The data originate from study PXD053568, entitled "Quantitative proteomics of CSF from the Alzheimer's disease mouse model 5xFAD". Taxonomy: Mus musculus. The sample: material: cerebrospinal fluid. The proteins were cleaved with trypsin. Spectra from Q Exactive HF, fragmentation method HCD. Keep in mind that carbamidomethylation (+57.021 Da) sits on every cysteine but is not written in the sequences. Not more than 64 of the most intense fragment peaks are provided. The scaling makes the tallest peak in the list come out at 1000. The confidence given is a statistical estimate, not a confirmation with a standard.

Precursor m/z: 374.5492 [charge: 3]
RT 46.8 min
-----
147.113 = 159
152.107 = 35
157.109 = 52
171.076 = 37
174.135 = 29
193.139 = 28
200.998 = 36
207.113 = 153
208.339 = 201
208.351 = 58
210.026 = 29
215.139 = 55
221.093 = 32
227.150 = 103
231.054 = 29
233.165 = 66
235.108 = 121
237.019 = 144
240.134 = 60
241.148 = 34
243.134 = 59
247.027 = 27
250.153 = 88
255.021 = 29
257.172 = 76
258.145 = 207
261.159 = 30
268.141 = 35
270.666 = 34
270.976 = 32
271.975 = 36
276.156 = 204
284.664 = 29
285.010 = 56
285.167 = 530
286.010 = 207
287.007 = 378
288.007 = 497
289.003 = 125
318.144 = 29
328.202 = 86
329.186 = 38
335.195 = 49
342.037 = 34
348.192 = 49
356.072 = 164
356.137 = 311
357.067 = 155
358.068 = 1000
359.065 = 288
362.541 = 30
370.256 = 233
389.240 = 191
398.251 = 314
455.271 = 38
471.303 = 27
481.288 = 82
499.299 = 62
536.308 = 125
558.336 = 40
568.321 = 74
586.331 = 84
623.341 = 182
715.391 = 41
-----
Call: RQLTSFIEK, probability 99%
Molecular formula: C50H84N14O15; Theoretical neutral mass: 1120.6241 Da; Share of listed intensity explained: 36%; Precursor neutral mass: 1120.626 Da
Annotated peaks:
b2: 285.167
b3: 398.251
a3: 370.256
y2-H2O: 258.145
y2: 276.156
y3: 389.240
y5: 623.341
y1: 147.113
y4: 536.308
b4++: 250.153
b5: 586.331
b4-H2O: 481.288
a2: 257.172
b5-H2O: 568.321
b4: 499.299
internal SFI: 348.192
b6-H2O: 715.391
a5: 558.336
b2-NH3: 268.141
b4-H2O++: 241.148
b5-H2O++: 284.664
a4: 471.303